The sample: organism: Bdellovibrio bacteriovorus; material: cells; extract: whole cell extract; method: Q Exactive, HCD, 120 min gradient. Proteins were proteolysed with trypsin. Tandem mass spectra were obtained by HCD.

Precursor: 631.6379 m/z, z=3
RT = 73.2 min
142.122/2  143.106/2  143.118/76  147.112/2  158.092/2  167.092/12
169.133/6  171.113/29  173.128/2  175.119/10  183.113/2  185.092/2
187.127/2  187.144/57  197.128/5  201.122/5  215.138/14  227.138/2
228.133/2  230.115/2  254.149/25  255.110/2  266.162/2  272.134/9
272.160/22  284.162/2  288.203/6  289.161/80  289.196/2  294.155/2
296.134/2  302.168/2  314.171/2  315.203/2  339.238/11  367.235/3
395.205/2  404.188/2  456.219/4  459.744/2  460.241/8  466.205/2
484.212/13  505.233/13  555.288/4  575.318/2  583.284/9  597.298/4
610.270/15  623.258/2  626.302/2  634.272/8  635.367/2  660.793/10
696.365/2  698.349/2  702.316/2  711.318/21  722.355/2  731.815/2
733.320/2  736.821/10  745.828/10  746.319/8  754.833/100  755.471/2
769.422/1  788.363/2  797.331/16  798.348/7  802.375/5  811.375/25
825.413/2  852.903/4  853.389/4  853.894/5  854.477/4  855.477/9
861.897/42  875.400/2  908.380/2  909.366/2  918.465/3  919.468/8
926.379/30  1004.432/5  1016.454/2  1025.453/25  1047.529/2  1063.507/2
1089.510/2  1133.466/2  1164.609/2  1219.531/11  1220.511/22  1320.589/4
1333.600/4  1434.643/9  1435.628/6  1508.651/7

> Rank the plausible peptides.
GITISTTH[Carbamidomethyl]VEYETDNR (90%)

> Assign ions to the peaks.
m/z 143.118: a(2)+
m/z 158.092: y(1)-NH3+
m/z 171.113: b(2)+
m/z 173.128: internal IS-CO
m/z 175.119: y(1)+
m/z 183.113: internal IS-H2O
m/z 187.144: internal IT-CO
m/z 197.128: internal IT-H2O
m/z 201.122: internal IS
m/z 215.138: internal IT
m/z 254.149: b(3)-H2O+
m/z 266.162: internal H[Carbamidomethyl]V-CO
m/z 272.134: y(2)-NH3+
m/z 272.160: b(3)+
m/z 284.162: internal TIS-H2O
m/z 289.161: y(2)+
m/z 294.155: internal H[Carbamidomethyl]V
m/z 296.134: internal TH[Carbamidomethyl]
m/z 302.168: internal TIS
m/z 367.235: b(4)-H2O+
m/z 395.205: internal TH[Carbamidomethyl]V
m/z 404.188: y(3)+
m/z 484.212: internal STTH[Carbamidomethyl]
m/z 505.233: y(4)+
m/z 610.270: y(9)++
m/z 634.272: y(5)+
m/z 660.793: y(10)++
m/z 702.316: y(11)-H2O++
m/z 711.318: y(11)++
m/z 745.828: y(12)-H2O++
m/z 746.319: y(12)-NH3++
m/z 754.833: y(12)++
m/z 802.375: y(13)-H2O++
m/z 811.375: y(13)++
m/z 853.389: y(14)-NH3++
m/z 853.894: y(14)-NH3++ iso1
m/z 861.897: y(14)++
m/z 908.380: y(7)-H2O+
m/z 926.379: y(7)+
m/z 1025.453: y(8)+
m/z 1219.531: y(9)+
m/z 1320.589: y(10)+
m/z 1508.651: y(12)+

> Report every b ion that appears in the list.
b2 and b3.

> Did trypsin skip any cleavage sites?
The peptide contains none.

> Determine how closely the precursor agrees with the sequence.
Theoretical m/z = 631.6377, thus error = +0.4 ppm.